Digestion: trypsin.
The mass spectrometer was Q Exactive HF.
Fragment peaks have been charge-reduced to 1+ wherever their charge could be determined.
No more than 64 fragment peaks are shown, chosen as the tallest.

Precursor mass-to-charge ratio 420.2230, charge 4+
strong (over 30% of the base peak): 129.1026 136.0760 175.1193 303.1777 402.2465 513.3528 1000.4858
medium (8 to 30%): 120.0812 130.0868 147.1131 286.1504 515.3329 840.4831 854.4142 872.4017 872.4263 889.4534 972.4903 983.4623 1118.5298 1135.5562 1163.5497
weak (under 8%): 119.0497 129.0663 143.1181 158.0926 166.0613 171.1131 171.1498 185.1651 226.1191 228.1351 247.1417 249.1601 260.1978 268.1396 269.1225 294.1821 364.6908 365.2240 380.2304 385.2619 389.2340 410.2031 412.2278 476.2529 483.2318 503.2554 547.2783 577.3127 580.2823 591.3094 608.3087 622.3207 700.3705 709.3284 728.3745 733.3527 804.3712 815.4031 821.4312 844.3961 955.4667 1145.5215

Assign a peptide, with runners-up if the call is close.
KYEGIHSGQYLVQR
Confidence: very high

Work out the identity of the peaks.
136.0760 -> Imm-Y | 143.1181 -> int GI-CO | 158.0926 -> y1-NH3+ | 171.1131 -> int GI | 175.1193 -> y1+ | 228.1351 -> int VQ | 286.1504 -> y2-NH3+ | 303.1777 -> y2+ | 364.6908 -> b6++ | 402.2465 -> y3+ | 515.3329 -> y4+ | 591.3094 -> b5+ | 728.3745 -> b6+ | 815.4031 -> b7+ | 854.4142 -> b8-H2O+ | 872.4263 -> b8+ | 972.4903 -> a9+ | 983.4623 -> b9-NH3+ | 1000.4858 -> b9+ | 1135.5562 -> a10+ | 1163.5497 -> b10+

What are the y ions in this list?
y1, y2, y3 and y4.

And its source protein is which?
Fe2OG dioxygenase domain-containing protein (SMACR_02180, A0A8S8ZYS7), residues 315 to 328.

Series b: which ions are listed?
b5, b6, b7, b8, b9 and b10.

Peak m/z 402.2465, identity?
Identity of m/z 402.2465: y3+ - the last 3 residues (VQR), charge 1+.